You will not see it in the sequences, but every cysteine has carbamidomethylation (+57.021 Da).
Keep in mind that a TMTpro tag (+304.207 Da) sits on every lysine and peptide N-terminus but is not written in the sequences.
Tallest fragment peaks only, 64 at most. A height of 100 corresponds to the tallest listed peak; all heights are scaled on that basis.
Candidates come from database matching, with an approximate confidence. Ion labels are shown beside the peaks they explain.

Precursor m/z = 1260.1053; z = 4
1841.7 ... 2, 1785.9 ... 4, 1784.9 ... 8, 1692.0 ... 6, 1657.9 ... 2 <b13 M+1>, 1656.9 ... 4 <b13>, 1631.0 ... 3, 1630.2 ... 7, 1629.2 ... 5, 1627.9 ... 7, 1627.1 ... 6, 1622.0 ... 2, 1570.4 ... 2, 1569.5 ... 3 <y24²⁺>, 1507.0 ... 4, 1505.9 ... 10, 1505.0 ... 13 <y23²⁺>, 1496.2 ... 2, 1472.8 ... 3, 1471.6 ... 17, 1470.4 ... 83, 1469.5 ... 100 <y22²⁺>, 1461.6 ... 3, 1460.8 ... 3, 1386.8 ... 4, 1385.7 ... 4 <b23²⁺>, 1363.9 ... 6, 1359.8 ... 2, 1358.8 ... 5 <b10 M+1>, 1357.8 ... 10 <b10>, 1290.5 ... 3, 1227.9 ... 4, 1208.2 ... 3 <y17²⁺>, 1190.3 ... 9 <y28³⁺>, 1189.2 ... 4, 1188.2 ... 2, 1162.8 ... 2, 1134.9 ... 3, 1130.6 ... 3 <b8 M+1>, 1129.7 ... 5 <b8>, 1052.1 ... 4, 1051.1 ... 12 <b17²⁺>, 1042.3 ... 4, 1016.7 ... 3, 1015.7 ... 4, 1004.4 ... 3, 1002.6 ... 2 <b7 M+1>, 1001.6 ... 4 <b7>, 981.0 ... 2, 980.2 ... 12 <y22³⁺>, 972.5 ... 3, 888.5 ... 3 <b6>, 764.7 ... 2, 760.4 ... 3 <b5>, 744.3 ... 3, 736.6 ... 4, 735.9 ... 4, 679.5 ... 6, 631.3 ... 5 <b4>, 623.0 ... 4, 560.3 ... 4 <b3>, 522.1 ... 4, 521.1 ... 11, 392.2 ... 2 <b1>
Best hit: SPAAEQLQDILGEEDEAPNPTLFTEMDTLQHDGDQMEWK, 0.90
Precursor mass error: +1.8 ppm | Share of listed intensity explained: 44% | Backbone bonds with an ion: 15 of 38 | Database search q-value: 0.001 | Source protein: Electrogenic sodium bicarbonate cotransporter 4 (SLC4A5, Q9BY07) | Location: 92-130 | Protein's organism: Homo sapiens | Residues the ladder does not order: P2-A3, D9-I10, G12-E13, E14-D15, P18-L22, T24-K39

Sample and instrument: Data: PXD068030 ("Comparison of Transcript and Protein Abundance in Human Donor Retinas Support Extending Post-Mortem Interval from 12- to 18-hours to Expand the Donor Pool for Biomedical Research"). The sample analysed here came from Homo sapiens. Sample conditions: material: retina (macular punch inferior to fovea); mixed in multiplex: post-mortem interval 12 h and 18 h, 7 donors; fraction: high pH fraction 22% acetonitrile. Peptides were generated by digestion with trypsin. The instrument was Orbitrap Eclipse, and the fragmentation method was CID. Fragment m/z values are accurate only to about 0.5.